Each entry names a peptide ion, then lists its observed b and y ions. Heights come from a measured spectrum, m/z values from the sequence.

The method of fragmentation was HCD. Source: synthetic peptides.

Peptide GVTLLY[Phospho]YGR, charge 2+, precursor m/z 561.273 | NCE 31
157.097:14 [b(2)]
175.119:4 [y(1)]
232.140:5 [y(2)]
258.145:24 [b(3)]
371.229:5 [b(4)]
376.162:10 [y(5)^2+]
395.204:13 [y(3)]
432.704:8 [y(6)^2+]
483.228:2 [y(7)^2+]
484.313:1 [b(5)]
638.233:59 [y(4)]
751.317:100 [y(5)]
864.402:32 [y(6)]
947.427:2 [b(8)]
965.449:25 [y(7)]

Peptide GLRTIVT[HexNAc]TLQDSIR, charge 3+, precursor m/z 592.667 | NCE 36
171.113:5 [b(2)]
175.119:47 [y(1)]
271.176:4 [b(5)^2+]
288.203:6 [y(2)]
327.214:21 [b(3)]
375.235:100 [y(3)]
428.262:6 [b(4)]
490.262:16 [y(4)]
541.346:12 [b(5)]
618.321:33 [y(5)]
640.414:24 [b(6)]
731.405:23 [y(6)]
832.452:25 [y(7)]

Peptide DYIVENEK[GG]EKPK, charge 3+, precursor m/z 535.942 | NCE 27
244.166:7 [y(2)]
279.098:21 [b(2)]
372.261:2 [y(3)]
392.182:4 [b(3)]
493.767:6 [y(7)^2+]
501.303:1 [y(4)]
558.288:18 [y(8)^2+]
607.822:77 [y(9)^2+]
664.364:100 [y(10)^2+]
743.441:2 [y(5)]
745.896:2 [y(11)^2+]
872.484:2 [y(6)]
986.527:3 [y(7)]
1115.569:4 [y(8)]